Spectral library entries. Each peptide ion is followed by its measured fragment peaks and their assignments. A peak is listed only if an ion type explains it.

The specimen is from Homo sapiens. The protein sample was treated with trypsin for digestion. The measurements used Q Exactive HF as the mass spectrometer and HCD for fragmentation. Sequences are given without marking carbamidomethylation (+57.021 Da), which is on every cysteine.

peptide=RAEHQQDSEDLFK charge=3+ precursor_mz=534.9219
{101.072, 36%} (Imm-Q);{110.072, 49%} (Imm-H);{120.081, 100%} (Imm-F);{129.102, 67%} (y1-H2O);{130.087, 56%} (y1-NH3);{147.113, 69%} (y1);{247.628, 12%} (b4++);{294.181, 45%} (y2);{311.657, 41%} (b5++);{357.188, 49%} (b3)
{375.686, 14%} (b6++);{433.199, 15%} (b7++);{447.137, 9%} (internal DSED);{466.252, 11%} (a4);{494.248, 62%} (b4);{532.235, 14%} (b9-H2O++);{590.238, 49%} (b10-NH3++);{598.750, 82%} (b10++);{964.418, 10%} (y8-NH3)
Probability: 0.99

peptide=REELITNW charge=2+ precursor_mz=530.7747
{159.092, 84%} (Imm-W);{205.097, 44%} (y1);{302.114, 29%} (y2-NH3);{319.141, 7%} (y2);{398.167, 5%} (b3-NH3);{403.162, 17%} (y3-NH3);{415.194, 39%} (b3);{500.283, 17%} (a4);{511.252, 5%} (b4-NH3);{522.261, 59%} (precursor-NH3++)
{528.278, 100%} (b4);{613.367, 58%} (a5);{641.361, 57%} (b5);{714.415, 18%} (a6);{724.400, 27%} (b6-H2O);{742.409, 18%} (b6);{828.460, 22%} (a7);{839.429, 8%} (b7-NH3);{856.452, 36%} (b7)
Probability: 0.99

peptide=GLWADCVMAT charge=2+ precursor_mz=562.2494
{102.055, 10%} (y1-H2O);{104.053, 24%} (Imm-M);{120.066, 68%} (y1);{143.118, 53%} (a2);{159.092, 100%} (Imm-W);{171.113, 10%} (b2);{173.092, 29%} (y2-H2O);{191.103, 28%} (y2);{260.106, 8%} (internal CV);{304.132, 8%} (y3-H2O)
{347.101, 7%} (internal ADC);{357.192, 6%} (b3);{373.150, 6%} (internal WAD);{375.133, 6%} (internal DCV);{802.354, 8%} (b7)
Probability: 0.99

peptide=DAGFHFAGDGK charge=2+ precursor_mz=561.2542
{110.072, 72%} (Imm-H);{120.081, 57%} (Imm-F);{129.102, 64%} (y1-H2O);{130.086, 25%} (y1-NH3);{147.113, 31%} (y1);{159.076, 50%} (a2);{186.124, 19%} (y2-H2O);{187.071, 29%} (b2);{187.108, 10%} (y2-NH3);{204.134, 100%} (y2)
{244.093, 31%} (b3);{257.140, 10%} (internal FH-CO);{285.135, 27%} (internal FH);{342.156, 10%} (internal GFH);{363.166, 6%} (a4);{366.178, 21%} (y7++);{376.182, 12%} (y4);{391.162, 6%} (b4);{413.193, 7%} (internal AGFH);{447.220, 29%} (y5)
{468.224, 10%} (y9++);{500.226, 13%} (a5);{503.741, 9%} (y10++);{528.220, 38%} (b5);{576.278, 6%} (y6-H2O);{594.288, 37%} (y6);{647.294, 8%} (a6);{675.289, 14%} (b6);{731.346, 21%} (y7);{746.325, 6%} (b7)
{918.373, 8%} (b9)
Probability: 0.99